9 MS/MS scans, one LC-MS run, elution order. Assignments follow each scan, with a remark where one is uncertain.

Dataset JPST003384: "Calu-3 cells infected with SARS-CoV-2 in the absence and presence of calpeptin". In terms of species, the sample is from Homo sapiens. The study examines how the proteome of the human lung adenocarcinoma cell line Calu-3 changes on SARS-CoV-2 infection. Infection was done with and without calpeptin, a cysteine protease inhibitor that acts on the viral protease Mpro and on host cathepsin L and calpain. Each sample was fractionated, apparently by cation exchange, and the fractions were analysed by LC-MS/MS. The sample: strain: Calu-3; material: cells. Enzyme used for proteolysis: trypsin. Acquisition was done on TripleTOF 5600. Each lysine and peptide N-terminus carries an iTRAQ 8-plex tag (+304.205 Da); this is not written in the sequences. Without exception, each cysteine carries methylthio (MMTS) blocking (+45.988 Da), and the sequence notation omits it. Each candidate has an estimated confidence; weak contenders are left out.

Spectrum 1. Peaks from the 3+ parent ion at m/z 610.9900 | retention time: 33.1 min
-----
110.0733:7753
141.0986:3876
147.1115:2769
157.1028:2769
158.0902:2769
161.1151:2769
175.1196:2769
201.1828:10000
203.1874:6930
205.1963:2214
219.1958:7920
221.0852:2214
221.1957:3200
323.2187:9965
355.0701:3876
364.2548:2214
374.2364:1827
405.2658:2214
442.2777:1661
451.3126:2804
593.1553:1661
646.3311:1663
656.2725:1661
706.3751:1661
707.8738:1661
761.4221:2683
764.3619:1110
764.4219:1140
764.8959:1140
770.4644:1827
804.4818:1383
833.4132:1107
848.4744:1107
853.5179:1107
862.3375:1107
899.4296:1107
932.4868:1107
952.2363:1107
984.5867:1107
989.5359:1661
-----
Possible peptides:
- HDREGLLSMANAGR | 90%
Molecular formula: C68[13C]7H127N26[15N]O24S | Protein: Peptidyl-prolyl cis-trans isomerase D (PPID, Q08752) | Position in protein: 112-125 | Organism: Homo sapiens
Fragment assignments: 110.0733: H immonium, 158.0902: y1-NH3, 175.1196: y1, 442.2777: b1, 707.8738: b10²⁺, 764.8959: b11²⁺, 932.4868: y9, 989.5359: y10

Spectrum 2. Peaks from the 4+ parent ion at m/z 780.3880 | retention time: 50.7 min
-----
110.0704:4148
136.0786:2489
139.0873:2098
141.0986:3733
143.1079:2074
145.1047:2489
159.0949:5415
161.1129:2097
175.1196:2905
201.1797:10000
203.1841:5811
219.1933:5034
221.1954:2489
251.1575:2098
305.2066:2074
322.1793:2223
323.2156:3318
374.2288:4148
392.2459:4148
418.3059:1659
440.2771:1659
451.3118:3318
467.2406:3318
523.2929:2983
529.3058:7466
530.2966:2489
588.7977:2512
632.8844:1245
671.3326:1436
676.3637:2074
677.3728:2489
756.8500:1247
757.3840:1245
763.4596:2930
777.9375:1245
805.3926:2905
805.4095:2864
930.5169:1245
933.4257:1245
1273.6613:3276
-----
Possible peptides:
- SHFEQWGTLTDCVVMRDPNTK | 90%
Molecular formula: C121[13C]14H212N36[15N]2O40S3
Fragment assignments: 110.0704: H immonium, 392.2459: b1, 451.3118: y1, 467.2406: b5²⁺, 529.3058: b2, 588.7977: b7²⁺, 676.3637: b3, 763.4596: y4, 805.3926: y11-H2O²⁺, 805.4095: b4

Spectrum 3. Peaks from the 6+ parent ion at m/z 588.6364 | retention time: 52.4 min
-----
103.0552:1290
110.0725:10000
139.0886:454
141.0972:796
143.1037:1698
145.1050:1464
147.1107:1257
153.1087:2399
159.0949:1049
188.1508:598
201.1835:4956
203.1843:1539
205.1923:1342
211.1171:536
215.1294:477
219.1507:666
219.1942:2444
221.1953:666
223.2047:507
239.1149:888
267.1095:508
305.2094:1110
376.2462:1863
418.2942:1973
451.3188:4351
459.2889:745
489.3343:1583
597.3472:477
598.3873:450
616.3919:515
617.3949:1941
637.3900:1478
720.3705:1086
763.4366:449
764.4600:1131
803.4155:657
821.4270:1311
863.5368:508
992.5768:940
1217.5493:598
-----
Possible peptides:
- ATAGDTHLGGEDFDNRLVNHFVEEFK | 60%
Fragment assignments: 110.0725: H immonium, 305.2094: tag ion, 376.2462: b1, 451.3188: y1, 459.2889: b2-H2O, 598.3873: y2, 720.3705: b5, 803.4155: b6-H2O, 821.4270: b6

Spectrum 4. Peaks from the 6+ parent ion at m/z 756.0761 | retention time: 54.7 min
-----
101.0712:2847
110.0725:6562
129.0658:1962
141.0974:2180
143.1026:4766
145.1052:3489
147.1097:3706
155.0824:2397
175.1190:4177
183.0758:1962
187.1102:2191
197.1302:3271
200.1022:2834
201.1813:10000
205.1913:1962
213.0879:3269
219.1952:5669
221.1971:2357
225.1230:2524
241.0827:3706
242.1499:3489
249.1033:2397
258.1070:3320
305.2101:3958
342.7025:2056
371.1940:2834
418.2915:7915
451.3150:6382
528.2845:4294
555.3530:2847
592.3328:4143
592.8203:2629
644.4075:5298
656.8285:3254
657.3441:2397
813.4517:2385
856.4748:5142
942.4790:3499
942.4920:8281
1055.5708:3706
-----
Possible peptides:
- LHEEEIQELQAQIQEQHVQIDVDVSKPDLTAALR | 90%
Molecular formula: C183[13C]14H324N54[15N]2O65 | Protein: Vimentin (VIM, P08670) | Position in protein: 237-270 | Organism: Homo sapiens
Fragment assignments: 101.0712: Q immonium, 110.0725: H immonium, 175.1190: y1, 305.2101: tag ion, 342.7025: b3²⁺, 371.1940: int. EIQ, 418.2915: b1, 528.2845: b6²⁺, 555.3530: b2, 644.4075: y6, 656.8285: b8²⁺, 813.4517: b4, 856.4748: y8, 942.4790: b5, 1055.5708: b6

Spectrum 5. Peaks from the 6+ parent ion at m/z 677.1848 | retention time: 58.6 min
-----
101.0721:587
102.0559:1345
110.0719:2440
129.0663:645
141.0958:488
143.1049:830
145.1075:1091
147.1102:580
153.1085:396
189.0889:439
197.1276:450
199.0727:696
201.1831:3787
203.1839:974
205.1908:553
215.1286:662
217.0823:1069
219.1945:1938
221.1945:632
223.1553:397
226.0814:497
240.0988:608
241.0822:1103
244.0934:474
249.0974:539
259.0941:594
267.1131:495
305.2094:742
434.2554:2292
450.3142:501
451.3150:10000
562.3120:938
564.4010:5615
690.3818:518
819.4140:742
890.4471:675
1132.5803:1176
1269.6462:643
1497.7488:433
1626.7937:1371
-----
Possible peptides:
- EQQEAIEHIDEVQNEIDRLNEQASEEILK | 90%
Molecular formula: C158[13C]14H281N47[15N]2O63 | Protein: Protein SET (SET, Q01105) | Position in protein: 40-68 | Organism: Homo sapiens
Fragment assignments: 101.0721: Q immonium, 102.0559: E immonium, 110.0719: H immonium, 189.0889: int. SE-CO, 199.0727: int. SE-H2O, 217.0823: int. SE, 226.0814: int. NE-H2O, 241.0822: int. EE-H2O, 244.0934: int. NE, 259.0941: int. EE, 434.2554: b1, 451.3150: y1, 562.3120: b2, 564.4010: y2, 690.3818: b3, 819.4140: b4, 890.4471: b5, 1132.5803: b7, 1269.6462: b8, 1497.7488: b10, 1626.7937: b11

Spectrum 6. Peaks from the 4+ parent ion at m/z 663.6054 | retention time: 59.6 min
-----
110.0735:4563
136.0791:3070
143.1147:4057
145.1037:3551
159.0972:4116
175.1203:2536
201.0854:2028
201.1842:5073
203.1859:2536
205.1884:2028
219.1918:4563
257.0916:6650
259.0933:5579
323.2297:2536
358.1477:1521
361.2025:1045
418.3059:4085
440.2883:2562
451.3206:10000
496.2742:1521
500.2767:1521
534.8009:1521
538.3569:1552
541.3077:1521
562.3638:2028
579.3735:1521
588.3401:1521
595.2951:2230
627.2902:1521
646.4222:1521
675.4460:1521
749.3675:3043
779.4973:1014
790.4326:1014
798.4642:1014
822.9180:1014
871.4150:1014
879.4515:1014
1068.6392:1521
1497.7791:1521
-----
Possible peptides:
- RFYPAEWQDFLDSLQK | 90%
Molecular formula: C110[13C]14H183N29[15N]2O33 | Protein: Nucleolar protein 16 (NOP16, Q9Y3C1) | Position in protein: 157-172 | Organism: Homo sapiens
Fragment assignments: 136.0791: Y immonium, 451.3206: y1, 534.8009: b6²⁺, 562.3638: y2-NH3, 579.3735: y2, 675.4460: y3-NH3, 749.3675: b9²⁺, 779.4973: y4, 822.9180: b10²⁺, 879.4515: b11²⁺, 1497.7791: b9

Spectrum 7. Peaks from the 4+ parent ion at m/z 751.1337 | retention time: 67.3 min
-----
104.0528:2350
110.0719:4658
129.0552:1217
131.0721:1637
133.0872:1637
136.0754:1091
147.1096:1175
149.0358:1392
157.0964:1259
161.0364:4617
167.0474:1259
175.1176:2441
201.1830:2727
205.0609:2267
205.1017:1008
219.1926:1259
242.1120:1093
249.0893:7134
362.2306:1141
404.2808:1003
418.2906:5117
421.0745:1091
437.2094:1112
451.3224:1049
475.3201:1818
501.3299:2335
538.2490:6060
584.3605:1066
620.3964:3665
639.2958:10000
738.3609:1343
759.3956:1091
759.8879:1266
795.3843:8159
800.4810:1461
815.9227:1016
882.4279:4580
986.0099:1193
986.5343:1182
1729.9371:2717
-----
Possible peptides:
- LTTPTYGDLNHLVSATMSGVTTCLR | 90%
Molecular formula: C121[13C]7H213N34[15N]O41S3
Fragment assignments: 104.0528: M immonium, 110.0719: H immonium, 136.0754: Y immonium, 157.0964: int. GV, 175.1176: y1, 418.2906: b1, 501.3299: b2-H2O, 538.2490: y4, 620.3964: b3, 639.2958: y5, 738.3609: y6, 759.3956: b11²⁺, 795.3843: y7, 800.4810: b5-H2O, 882.4279: y8, 986.0099: b16-H2O²⁺, 986.5343: b16-NH3²⁺, 1729.9371: b13

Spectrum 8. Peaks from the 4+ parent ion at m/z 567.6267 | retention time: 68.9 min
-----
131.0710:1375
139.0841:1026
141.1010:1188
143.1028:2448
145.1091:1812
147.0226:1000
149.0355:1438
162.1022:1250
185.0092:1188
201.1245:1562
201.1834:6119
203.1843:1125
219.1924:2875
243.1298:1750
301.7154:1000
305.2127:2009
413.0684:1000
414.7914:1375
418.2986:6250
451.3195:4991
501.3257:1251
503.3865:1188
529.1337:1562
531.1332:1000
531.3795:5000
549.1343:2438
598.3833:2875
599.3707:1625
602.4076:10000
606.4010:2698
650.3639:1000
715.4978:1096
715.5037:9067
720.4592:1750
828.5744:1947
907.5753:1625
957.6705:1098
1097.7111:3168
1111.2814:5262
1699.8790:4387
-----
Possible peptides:
- LIALLEVLSQKK | 99%
Molecular formula: C84[13C]21H187N24[15N]3O26 | Protein: Filamin-A (FLNA, P21333) | Position in protein: 77-88 | Organism: Homo sapiens
Fragment assignments: 201.1245: int. LS, 305.2127: tag ion, 418.2986: b1, 451.3195: y1, 503.3865: a2, 531.3795: b2, 602.4076: b3, 606.4010: y5²⁺, 715.5037: b4, 720.4592: y7²⁺, 828.5744: b5

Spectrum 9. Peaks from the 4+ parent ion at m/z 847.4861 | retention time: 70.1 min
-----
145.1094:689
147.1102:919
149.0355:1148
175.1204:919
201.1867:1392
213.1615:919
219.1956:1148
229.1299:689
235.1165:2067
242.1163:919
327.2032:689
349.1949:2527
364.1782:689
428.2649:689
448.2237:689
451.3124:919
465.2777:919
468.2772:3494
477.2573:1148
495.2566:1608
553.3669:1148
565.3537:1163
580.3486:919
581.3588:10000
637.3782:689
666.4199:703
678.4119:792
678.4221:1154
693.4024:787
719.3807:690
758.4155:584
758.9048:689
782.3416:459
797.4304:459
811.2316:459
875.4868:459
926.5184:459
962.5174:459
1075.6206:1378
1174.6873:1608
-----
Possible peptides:
- YLPPATQVVLISATLPHEILEMTNK | 90%
Molecular formula: C141[13C]14H256N36[15N]2O43S | Protein: Eukaryotic initiation factor 4A-III (EIF4A3, P38919) | Position in protein: 207-231 | Organism: Homo sapiens
Fragment assignments: 213.1615: int. VL, 327.2032: int. QVV, 451.3124: y1, 468.2772: b1, 495.2566: int. PPATQ, 553.3669: a2, 565.3537: y2, 581.3588: b2, 666.4199: y3, 678.4119: b3, 758.4155: y10²⁺, 1075.6206: b7, 1174.6873: b8